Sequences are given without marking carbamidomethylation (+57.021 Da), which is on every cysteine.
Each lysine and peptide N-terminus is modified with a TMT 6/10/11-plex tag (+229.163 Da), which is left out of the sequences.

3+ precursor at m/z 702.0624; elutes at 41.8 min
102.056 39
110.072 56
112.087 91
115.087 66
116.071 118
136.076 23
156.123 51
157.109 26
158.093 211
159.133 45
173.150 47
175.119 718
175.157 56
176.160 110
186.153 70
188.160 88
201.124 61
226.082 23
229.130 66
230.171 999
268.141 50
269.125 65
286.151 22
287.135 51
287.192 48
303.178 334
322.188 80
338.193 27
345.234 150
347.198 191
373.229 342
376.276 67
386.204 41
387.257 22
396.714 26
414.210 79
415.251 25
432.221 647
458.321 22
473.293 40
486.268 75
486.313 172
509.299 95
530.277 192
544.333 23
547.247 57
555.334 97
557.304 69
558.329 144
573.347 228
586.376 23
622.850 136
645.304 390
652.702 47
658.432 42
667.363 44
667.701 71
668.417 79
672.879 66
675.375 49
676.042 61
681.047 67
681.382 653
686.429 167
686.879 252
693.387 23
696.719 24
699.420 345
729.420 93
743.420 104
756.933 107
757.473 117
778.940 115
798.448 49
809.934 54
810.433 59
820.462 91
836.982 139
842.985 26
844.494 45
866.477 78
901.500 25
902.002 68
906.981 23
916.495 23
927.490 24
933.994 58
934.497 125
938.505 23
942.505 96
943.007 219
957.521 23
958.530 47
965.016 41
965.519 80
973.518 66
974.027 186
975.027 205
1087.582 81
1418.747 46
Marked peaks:
102.06 → E immonium
112.09 → R-17 immonium
157.11 → y1-18
158.09 → y1-17
175.12 → y1
229.13 → y2-17
230.17 → intact tag
286.15 → y3-17
303.18 → y3
345.23 → a1
373.23 → b1
386.20 → LASN internal
414.21 → y4-18
432.22 → y4
458.32 → a2
486.31 → b2
509.30 → y7^2
547.25 → y5
555.33 → b3-18
573.35 → b3
586.38 → LKD internal
658.43 → a4
668.42 → b4-18
686.43 → b4
757.47 → b5
809.93 → y13^2
810.43 → y13^2 isotope
836.98 → b11^2
844.49 → b6
866.48 → y14^2
901.50 → b12^2
1087.58 → b8
1418.75 → y11
Top candidate: E(+14.02)LSLASNELKDEGAR [90%]
PTMs: methylation on E1
Mass error: +3.6 ppm
Bond coverage: 11 of 14
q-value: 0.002
Protein match: Ribonuclease inhibitor (Rnh1, Q91VI7)
Species: Mus musculus
Measured neutral mass: 2103.165 Da

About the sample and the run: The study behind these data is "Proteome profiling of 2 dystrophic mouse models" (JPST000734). Sample organism: Mus musculus. Recorded for this sample: strain: C57BL/6 background; material: tibialis anterior muscle; health: mixed: healthy and Duchenne muscular dystrophy models; time: 80 weeks of age; multiplexed genotypes: wild type, mdx, mdx52 (3 mice each); fraction: IEF fraction 64. The proteins had been digested by trypsin. Spectra from Q Exactive, fragmentation method HCD.